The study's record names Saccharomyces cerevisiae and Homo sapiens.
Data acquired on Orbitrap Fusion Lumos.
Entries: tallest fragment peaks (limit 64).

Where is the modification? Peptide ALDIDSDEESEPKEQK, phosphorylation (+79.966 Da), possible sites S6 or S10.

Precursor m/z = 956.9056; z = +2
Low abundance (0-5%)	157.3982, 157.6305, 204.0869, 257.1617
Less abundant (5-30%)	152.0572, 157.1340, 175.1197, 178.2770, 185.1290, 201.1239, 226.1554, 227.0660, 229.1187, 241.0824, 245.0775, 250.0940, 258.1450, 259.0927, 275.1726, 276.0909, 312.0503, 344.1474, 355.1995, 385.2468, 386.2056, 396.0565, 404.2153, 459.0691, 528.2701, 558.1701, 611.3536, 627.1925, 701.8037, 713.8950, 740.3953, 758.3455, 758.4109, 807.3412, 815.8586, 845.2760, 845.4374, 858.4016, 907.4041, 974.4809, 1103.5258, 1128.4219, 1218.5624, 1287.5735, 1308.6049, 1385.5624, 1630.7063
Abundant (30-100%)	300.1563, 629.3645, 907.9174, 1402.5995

ALDIDS(+79.97)DEESEPKEQK, modified at S6. Looking at y7 at 845.4374, y8 at 974.4809 and y9 at 1103.5258, the match is with S6, not with S10.

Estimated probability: 0.99
Explained peaks: 629.3645: y5, 300.1563: b3, 1402.5995: y12-H3PO4, 907.9174: p-H3PO4++, 157.1340: a2, 185.1290: b2, 845.4374: y7, 815.8586: y14-H3PO4++, 701.8037: y12-H3PO4++, 201.1239: internal LD-CO, 758.3455: y13-H3PO4++, 1103.5258: y9, 974.4809: y8, 229.1187: internal LD, 404.2153: y3, 1630.7063: y14-H3PO4, 1385.5624: y11, 386.2056: y3-H2O, 275.1726: y2, 226.1554: internal PK, 807.3412: y13++, 1287.5735: y11-H3PO4, 241.0824: internal EE-H2O, 258.1450: y2-NH3, 758.4109: y6, 611.3536: y5-H2O, 259.0927: internal EE, 740.3953: y6-H2O, 1218.5624: y10, 245.0775: internal DE, 528.2701: b5, 227.0660: internal DE-H2O, 344.1474: internal DID, 355.1995: internal EPK, 257.1617: y2-H2O